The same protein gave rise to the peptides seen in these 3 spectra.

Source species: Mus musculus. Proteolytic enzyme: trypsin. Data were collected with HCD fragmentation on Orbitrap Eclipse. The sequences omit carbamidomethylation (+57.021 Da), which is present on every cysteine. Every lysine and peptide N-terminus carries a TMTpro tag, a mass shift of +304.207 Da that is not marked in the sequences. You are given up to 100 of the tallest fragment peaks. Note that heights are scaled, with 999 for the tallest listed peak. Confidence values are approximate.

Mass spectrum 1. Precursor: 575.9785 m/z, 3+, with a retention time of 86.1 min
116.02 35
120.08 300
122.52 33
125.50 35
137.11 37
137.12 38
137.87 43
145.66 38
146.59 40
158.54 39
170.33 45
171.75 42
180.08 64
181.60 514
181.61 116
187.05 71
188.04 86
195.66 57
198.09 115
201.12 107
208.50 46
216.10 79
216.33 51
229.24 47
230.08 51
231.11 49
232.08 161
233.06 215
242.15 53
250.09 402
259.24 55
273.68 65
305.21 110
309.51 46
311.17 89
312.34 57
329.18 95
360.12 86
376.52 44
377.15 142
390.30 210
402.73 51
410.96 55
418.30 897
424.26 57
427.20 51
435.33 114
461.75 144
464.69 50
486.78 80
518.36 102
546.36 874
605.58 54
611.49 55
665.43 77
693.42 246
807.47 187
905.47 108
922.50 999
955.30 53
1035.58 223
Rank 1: IQFNDLQSLLCA
How sure: confident, 99%
Fragment matches: 120.08 (immonium F), 198.09 (internal QS-H2O), 201.12 (internal SL), 216.10 (internal QS), 230.08 (internal ND), 232.08 (y2-H2O), 242.15 (internal LQ), 250.09 (y2), 305.21 (intact tag), 311.17 (internal LQS-H2O), 329.18 (internal LQS), 377.15 (internal FND), 390.30 (a1), 418.30 (b1), 518.36 (a2), 546.36 (b2), 665.43 (a3), 693.42 (b3), 807.47 (b4), 905.47 (b5-NH3), 922.50 (b5), 1035.58 (b6)

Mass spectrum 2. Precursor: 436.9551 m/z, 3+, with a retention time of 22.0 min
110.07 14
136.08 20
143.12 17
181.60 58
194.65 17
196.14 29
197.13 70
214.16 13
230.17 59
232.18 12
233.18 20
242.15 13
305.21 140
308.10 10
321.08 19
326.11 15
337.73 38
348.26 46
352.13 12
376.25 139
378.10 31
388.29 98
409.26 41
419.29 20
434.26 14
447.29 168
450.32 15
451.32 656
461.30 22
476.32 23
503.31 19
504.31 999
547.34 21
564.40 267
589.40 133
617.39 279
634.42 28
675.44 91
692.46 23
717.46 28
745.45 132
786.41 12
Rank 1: AAGLQIK
How sure: confident, 99%
Fragment matches: 214.16 (internal LQ-CO), 242.15 (internal LQ), 305.21 (intact tag), 348.26 (a1), 376.25 (b1), 419.29 (a2), 447.29 (b2), 451.32 (y1), 476.32 (a3), 504.31 (b3), 564.40 (y2), 589.40 (a4), 617.39 (b4), 675.44 (y3-NH3), 692.46 (y3), 717.46 (a5), 745.45 (b5)

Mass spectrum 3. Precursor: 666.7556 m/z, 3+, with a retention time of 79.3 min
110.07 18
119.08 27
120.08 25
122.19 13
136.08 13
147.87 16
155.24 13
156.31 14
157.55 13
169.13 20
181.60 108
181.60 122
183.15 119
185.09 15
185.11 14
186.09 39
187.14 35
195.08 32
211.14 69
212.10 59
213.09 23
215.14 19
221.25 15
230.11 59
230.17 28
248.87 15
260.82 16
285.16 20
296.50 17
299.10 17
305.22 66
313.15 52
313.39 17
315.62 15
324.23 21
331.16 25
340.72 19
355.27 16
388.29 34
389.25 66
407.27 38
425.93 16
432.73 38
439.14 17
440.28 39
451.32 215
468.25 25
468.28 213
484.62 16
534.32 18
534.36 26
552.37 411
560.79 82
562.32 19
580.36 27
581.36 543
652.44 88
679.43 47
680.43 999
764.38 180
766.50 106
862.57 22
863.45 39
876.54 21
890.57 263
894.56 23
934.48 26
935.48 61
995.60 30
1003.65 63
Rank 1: YLVPILTQTLTK
How sure: confident, 99%
Fragment matches: 136.08 (immonium Y), 183.15 (internal PI-CO), 187.14 (internal LT-CO), 211.14 (internal PI), 212.10 (internal TQ-H2O), 215.14 (internal LT), 230.11 (internal TQ), 305.22 (intact tag), 313.15 (internal TQT-H2O), 324.23 (y3-H2O++), 331.16 (internal TQT), 440.28 (a1), 451.32 (y1), 468.28 (b1), 534.36 (y2-H2O), 552.37 (y2), 581.36 (b2), 652.44 (a3), 680.43 (b3), 766.50 (y4), 862.57 (a5), 876.54 (y5-H2O), 890.57 (b5), 894.56 (y5), 995.60 (y6), 1003.65 (b6)

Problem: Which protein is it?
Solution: Importin subunit beta-1 (Kpnb1, P70168).

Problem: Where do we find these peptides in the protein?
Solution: AAGLQIK (56-62), YLVPILTQTLTK (321-332), IQFNDLQSLLCA (575-586).

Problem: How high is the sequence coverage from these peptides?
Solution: In residues: 31 of 876, or 4%.